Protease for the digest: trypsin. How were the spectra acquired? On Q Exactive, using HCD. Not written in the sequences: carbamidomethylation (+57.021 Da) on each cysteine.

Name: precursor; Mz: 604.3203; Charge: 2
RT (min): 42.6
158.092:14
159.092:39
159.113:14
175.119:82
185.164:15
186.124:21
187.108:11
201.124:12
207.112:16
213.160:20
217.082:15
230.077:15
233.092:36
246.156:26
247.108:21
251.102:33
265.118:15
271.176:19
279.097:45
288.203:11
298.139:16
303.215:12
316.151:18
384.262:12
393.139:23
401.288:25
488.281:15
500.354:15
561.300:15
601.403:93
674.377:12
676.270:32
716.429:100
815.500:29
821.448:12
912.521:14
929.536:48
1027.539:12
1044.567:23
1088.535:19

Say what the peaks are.
y(6) at 716.429, y(5) at 601.403, y(1) at 175.119, y(8) at 929.536, b(2) at 279.097, a(2) at 251.102, y(7) at 815.500, y(3) at 401.288, b(3) at 393.139, y(9) at 1044.567, internal-VL at 213.160, y(2)-NH3 at 271.176, internal-VDT at 316.151, internal-VDT-H2O at 298.139, internal-VL-CO at 185.164, y(4) at 500.354, internal-DN at 230.077, internal-DT at 217.082, y(1)-NH3 at 158.092, y(8)-NH3 at 912.521, y(9)-NH3 at 1027.539, internal-TV at 201.124, y(3)-NH3 at 384.262, y(2) at 288.203

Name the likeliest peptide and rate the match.
1) YDNVDTVLIR | 99%

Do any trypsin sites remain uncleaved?
Missed cleavages: none.

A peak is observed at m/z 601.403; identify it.
m/z 601.403 = y(5); the last 5 residues (TVLIR), charge 1+.

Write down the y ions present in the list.
y1, y2, y3, y4, y5, y6, y7, y8 and y9.

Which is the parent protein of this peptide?
Isocitrate dehydrogenase [NAD] subunit 2, mitochondrial (MMYC01_204388, A0A175W8K1), residues 157 to 166.